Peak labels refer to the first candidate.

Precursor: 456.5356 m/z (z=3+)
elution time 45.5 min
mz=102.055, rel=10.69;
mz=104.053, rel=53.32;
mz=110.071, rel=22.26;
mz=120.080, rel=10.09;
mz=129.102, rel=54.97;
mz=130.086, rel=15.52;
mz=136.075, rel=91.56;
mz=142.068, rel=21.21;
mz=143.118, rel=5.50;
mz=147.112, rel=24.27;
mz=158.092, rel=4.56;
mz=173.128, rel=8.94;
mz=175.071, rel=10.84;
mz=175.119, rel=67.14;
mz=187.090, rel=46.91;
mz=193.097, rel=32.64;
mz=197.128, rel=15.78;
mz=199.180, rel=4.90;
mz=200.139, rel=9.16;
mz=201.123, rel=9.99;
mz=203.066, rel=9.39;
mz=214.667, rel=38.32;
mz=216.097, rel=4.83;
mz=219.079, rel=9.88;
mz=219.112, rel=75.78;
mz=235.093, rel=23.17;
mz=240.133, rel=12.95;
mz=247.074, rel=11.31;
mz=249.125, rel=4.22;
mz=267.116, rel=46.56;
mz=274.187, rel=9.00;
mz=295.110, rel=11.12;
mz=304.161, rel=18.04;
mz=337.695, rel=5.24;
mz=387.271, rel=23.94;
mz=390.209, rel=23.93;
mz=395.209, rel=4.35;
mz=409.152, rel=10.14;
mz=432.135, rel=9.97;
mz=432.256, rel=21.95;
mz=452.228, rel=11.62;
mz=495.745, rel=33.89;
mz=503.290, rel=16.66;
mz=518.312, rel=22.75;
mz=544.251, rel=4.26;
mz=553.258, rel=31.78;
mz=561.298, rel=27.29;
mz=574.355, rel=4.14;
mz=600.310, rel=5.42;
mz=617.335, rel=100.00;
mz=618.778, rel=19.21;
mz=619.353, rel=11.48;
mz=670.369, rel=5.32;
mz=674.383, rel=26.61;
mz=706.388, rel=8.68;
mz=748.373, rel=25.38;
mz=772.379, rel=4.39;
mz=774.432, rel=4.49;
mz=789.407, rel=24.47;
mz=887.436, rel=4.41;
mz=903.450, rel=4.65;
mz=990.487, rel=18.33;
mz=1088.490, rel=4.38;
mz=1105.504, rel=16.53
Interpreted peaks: 175.119 -> y1 +R, 304.161 -> y2 +E, 432.256 -> y3 +K, 561.298 -> y4 +E, 674.383 -> y5 +L, 337.695 -> y5^2, 789.407 -> y6 +D, 395.209 -> y6^2, 903.450 -> y7 +N, 452.228 -> y7^2, 990.487 -> y8 +S, 495.745 -> y8^2, 1105.504 -> y9 +D, 553.258 -> y9^2, 618.778 -> y10^2 +M, 158.092 -> y1-NH3, 772.379 -> y6-NH3, 1088.490 -> y9-NH3, 544.251 -> y9-H2O^2, 235.093 -> a2, 432.135 -> DSND internal, 102.055 -> imm. E, 104.053 -> imm. M
What it could be: {"MMDSNDLEKER": 0.99}
Theoretical neutral mass: 1366.5857 Da | Precursor mass error: -0.5 ppm | Bonds covered: 10 of 10 | Residues the ladder does not order: none

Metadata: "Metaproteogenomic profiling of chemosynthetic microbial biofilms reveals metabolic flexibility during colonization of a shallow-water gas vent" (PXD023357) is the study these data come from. Conditions of this sample: organism: microbial mat metagenome (Epsilon- and Gammaproteobacteria); material: filamentous microbial biofilm; setting: shallow-water marine gas vent, about 3 m depth; extract: total protein, Laemmli buffer and urea, in-gel trypsin digest; method: label-free nanoLC-MS/MS, C18, Q Exactive HF, data-dependent acquisition. Protease used: trypsin.